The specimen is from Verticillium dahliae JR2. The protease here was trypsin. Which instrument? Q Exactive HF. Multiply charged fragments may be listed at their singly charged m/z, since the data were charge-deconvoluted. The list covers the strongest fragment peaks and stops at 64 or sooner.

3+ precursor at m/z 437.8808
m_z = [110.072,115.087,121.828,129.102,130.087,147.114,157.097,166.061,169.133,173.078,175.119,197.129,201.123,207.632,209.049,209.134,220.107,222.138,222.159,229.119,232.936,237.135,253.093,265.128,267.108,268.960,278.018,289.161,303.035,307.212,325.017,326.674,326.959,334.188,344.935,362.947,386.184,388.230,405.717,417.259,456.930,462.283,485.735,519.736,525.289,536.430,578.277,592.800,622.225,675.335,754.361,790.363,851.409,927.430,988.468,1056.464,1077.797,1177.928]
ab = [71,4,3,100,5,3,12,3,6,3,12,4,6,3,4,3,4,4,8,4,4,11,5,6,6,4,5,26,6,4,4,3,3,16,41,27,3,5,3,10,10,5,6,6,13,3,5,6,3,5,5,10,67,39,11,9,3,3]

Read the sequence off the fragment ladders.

With m/z 437.8808 and charge 3+, the precursor has a neutral mass of 1310.621 Da.

y ions read from the C-terminal end; the starting point is water plus a proton (19.018):
y1 175.119: +156.101 = R
y? 289.161: +114.042 = a mass that would fit N, or G + G
y? 417.259: +128.098 = K
y? 675.335: +258.076 = a mass that would fit E + E
y? 790.363: +115.028 = D
y? 927.430: +137.067 = H
y? 1056.464: +129.034 = E
Spacing between the final y ion and MH+: 255.16 = a gap (could be R + V, in either order)

Together the steps give <gap 255.16>EHD<gap 258.076>K<gap 114.042>R, with each open stretch written as its mass.

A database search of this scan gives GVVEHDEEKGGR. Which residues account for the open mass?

255.16: GVV, 255.158 by calculation
258.076: EE, 258.085 by calculation
114.042: GG, 114.043 by calculation
Total: 1310.621 Da calculated, 1310.621 Da from the precursor.

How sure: 0.99
Explained peaks: immonium H (110.072); a2+ (129.102); b2+ (157.097); y1+ (175.119); int. VE-CO (201.123); y4++ (209.134); int. VE (229.119); int. HD (253.093); int. EH (267.108); y3+ (289.161); y4+ (417.259); y9-H2O++ (519.736); y10++ (578.277); y6+ (675.335); y7+ (790.363); y8+ (927.430); y9+ (1056.464)